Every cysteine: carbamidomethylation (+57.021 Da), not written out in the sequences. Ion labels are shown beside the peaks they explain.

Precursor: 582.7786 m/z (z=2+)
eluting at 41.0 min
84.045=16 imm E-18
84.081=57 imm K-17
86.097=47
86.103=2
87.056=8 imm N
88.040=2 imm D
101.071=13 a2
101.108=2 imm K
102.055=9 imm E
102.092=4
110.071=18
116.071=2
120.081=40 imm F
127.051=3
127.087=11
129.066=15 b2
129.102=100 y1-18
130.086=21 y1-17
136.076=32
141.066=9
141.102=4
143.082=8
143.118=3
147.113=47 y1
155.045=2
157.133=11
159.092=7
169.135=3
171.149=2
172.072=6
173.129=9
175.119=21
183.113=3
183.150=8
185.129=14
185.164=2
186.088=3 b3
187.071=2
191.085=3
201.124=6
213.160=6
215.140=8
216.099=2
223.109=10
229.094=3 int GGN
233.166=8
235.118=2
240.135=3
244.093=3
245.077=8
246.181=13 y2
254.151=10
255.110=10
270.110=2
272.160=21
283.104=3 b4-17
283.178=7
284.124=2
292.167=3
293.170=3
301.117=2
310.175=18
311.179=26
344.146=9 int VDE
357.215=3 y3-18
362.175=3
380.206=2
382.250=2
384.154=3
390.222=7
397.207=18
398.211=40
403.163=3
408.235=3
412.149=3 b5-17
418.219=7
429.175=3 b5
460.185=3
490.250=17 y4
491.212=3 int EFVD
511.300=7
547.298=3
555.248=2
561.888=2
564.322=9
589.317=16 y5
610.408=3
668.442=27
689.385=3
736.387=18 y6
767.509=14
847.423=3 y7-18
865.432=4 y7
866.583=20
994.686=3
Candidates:
#1 AGGNEFVDEVK, probability 0.99
Mods: none; Elemental formula: C50H77N13O19; Theoretical neutral mass: 1163.5459 Da; Precursor error: -2.8 ppm; Cleavages seen: 8 of 10; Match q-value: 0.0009; Measured neutral mass: 1163.543 Da; Stretches of unproven order: A1-G2, D8-E9

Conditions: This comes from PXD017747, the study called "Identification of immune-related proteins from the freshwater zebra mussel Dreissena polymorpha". Source organism: Dreissena polymorpha. The digesting enzyme was trypsin. Recorded on Q Exactive HF.